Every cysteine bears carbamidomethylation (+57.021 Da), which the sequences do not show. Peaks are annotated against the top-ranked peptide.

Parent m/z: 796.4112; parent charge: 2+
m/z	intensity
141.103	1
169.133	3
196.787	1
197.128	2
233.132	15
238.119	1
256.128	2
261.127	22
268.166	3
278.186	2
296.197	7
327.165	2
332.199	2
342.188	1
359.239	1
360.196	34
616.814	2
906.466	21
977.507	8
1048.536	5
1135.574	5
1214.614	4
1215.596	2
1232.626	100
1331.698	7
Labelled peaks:
197.128	b2-CH4SO
233.132	a2
238.119	int PSA-H2O
256.128	int PSA
261.127	b2
296.197	b3-CH4SO
327.165	int PSAA
332.199	a3
342.188	b3-H2O
359.239	y3
360.196	b3
616.814	y12²⁺
906.466	y8
977.507	y9
1048.536	y10
1135.574	y11
1214.614	y12-H2O
1215.596	y12-NH3
1232.626	y12
1331.698	y13
Proposed peptide: M[Oxidation]IVPSAAPSFSEALR (99%)
Precursor error: +0.2 ppm | Explained intensity: 96% | Cleavages seen: 7 of 14 | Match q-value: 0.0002 | From protein: Enolase (SMACR_00379, A0A8S8ZQ61) | Protein's organism: Sordaria macrospora

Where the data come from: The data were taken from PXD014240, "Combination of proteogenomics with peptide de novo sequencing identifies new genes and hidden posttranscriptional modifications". The sample was obtained from Sordaria macrospora. The sample: strain: R19027 (wild type); genotype: wild type; genome: PRJNA391581; material: mycelium; time: 7 days; medium: BMM liquid medium; method: trypsin digestion, pH 8. Proteins were proteolysed with trypsin.